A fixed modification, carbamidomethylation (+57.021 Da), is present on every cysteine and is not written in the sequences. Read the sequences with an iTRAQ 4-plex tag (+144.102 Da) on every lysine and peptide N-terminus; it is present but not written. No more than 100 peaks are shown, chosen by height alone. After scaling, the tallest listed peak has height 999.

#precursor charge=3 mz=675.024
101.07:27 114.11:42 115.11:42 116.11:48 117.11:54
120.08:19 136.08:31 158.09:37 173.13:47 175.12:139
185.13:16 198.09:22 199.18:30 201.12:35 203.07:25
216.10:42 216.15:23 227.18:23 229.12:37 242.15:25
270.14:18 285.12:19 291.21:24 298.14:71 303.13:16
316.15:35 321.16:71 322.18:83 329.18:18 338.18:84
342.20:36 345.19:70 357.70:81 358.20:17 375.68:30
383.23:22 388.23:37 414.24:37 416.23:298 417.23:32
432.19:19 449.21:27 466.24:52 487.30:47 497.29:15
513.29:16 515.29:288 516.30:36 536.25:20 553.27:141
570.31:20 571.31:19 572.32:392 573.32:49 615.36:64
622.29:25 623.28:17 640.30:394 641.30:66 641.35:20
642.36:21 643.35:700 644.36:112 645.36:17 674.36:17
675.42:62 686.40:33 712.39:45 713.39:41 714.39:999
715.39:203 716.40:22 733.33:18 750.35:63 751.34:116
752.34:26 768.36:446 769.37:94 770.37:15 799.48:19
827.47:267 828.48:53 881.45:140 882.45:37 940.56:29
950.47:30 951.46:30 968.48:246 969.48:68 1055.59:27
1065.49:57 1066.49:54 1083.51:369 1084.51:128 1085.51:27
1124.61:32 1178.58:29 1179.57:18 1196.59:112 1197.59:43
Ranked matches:
1. AEAVGAALLDSLQSSQYR (confidence 99%)
Chemical formula: C84[13C]3H143N24[15N]O30
Calculated monoisotopic mass: 2022.0504 Da
Bonds covered: 17 of 17
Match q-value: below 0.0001
Protein match: Sphingomyelin phosphodiesterase 5 (Smpd5, D6MZJ6)
Protein positions: 161-178
Organism: Mus musculus
Residues the ladder does not order: none
Labelled peaks:
- immonium Q, 101.07
- reporter, 114.11
- reporter, 115.11
- reporter, 116.11
- reporter, 117.11
- immonium Y, 136.08
- y1-17, 158.09
- SL-28 internal, 173.13
- y1, 175.12
- AL internal, 185.13
- QS-18 internal, 198.09
- LL-28 internal, 199.18
- SL internal, 201.12
- DS internal, 203.07
- QS internal, 216.10
- b1, 216.15
- LL internal, 227.18
- LD internal, 229.12
- LQ internal, 242.15
- QSS-18 internal, 285.12
- LDS-18 internal, 298.14
- QSS internal, 303.13
- LDS internal, 316.15
- y2-17, 321.16
- SLQ internal, 329.18
- y2, 338.18
- LLD internal, 342.20
- b2, 345.19
- y6-18^2+, 375.68
- a3, 388.23
- b3, 416.23
- b3 isotope, 417.23
- y3-17, 449.21
- y3, 466.24
- a4, 487.30
- b4-18, 497.29
- b4, 515.29
- b4 isotope, 516.30
- y4-17, 536.25
- y4, 553.27
- b5, 572.32
- b5 isotope, 573.32
- a6, 615.36
- y5-18, 622.29
- y5-17, 623.28
- y5, 640.30
- b6, 643.35
- b6 isotope, 644.36
- b6 2nd isotope, 645.36
- a7, 686.40
- b7, 714.39
- b7 isotope, 715.39
- b7 2nd isotope, 716.40
- y6-18, 750.35
- y6-17, 751.34
- y6-17 isotope, 752.34
- y6, 768.36
- y6 isotope, 769.37
- y6 2nd isotope, 770.37
- a8, 799.48
- b8, 827.47
- b8 isotope, 828.48
- y7, 881.45
- y7 isotope, 882.45
- b9, 940.56
- y8-18, 950.47
- y8-17, 951.46
- y8, 968.48
- y8 isotope, 969.48
- b10, 1055.59
- y9-18, 1065.49
- y9, 1083.51
- y9 isotope, 1084.51
- y9 2nd isotope, 1085.51
- b11-18, 1124.61
- y10-18, 1178.58
- y10, 1196.59
- y10 isotope, 1197.59

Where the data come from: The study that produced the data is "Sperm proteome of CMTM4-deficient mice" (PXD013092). organism=Mus musculus. Conditions of this sample: material: sperm; itraq mix: Cmtm4 knockout and wild type. Proteins were digested with trypsin. Spectra from Q Exactive.